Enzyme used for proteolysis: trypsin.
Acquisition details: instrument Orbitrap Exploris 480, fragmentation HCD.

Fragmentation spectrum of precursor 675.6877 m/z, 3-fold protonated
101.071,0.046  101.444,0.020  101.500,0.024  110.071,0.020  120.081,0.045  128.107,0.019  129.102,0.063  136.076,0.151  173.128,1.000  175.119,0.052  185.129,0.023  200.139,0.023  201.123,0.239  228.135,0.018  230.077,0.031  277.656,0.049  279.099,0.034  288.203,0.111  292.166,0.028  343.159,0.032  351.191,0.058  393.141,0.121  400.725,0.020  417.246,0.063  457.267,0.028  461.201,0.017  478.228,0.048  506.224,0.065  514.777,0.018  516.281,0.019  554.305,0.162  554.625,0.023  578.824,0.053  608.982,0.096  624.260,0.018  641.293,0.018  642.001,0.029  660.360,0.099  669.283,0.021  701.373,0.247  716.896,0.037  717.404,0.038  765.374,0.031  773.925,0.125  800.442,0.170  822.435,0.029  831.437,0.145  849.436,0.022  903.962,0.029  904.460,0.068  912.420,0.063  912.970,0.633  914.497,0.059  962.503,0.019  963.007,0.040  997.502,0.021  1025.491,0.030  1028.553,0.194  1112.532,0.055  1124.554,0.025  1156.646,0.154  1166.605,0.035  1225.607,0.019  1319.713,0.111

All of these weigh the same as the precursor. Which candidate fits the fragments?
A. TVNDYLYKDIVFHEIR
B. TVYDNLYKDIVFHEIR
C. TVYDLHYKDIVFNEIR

TVYDNLYKDIVFHEIR, listed as B. For the b and y ions, the match counts are 23 for A, 25 for B and 8 for C.

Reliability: 0.99
Peaks accounted for: 110.071 [imm. H], 120.081 [imm. F], 136.076 [imm. Y], 173.128 [a2], 175.119 [y1], 200.139 [NL-CO internal], 201.123 [b2], 228.135 [NL internal], 230.077 [DN internal], 277.656 [y4^2], 279.099 [YD internal], 288.203 [y2], 292.166 [YK internal], 343.159 [DNL internal], 351.191 [y5^2], 393.141 [YDN internal], 400.725 [y6^2], 417.246 [y3], 457.267 [y7^2], 461.201 [b4-H2O], 506.224 [YDNL internal], 514.777 [y8^2], 554.305 [y4], 554.625 [y13^3], 578.824 [y9^2], 608.982 [y14^3], 642.001 [y15^3], 660.360 [y10^2], 701.373 [y5], 716.896 [y11^2], 773.925 [y12^2], 800.442 [y6], 822.435 [y13-H2O^2], 831.437 [y13^2], 903.962 [y14-H2O^2], 904.460 [y14-NH3^2], 912.970 [y14^2], 962.503 [y15^2], 963.007 [y15^2 iso1], 997.502 [b8], 1028.553 [y8], 1112.532 [b9], 1156.646 [y9], 1225.607 [b10], 1319.713 [y10]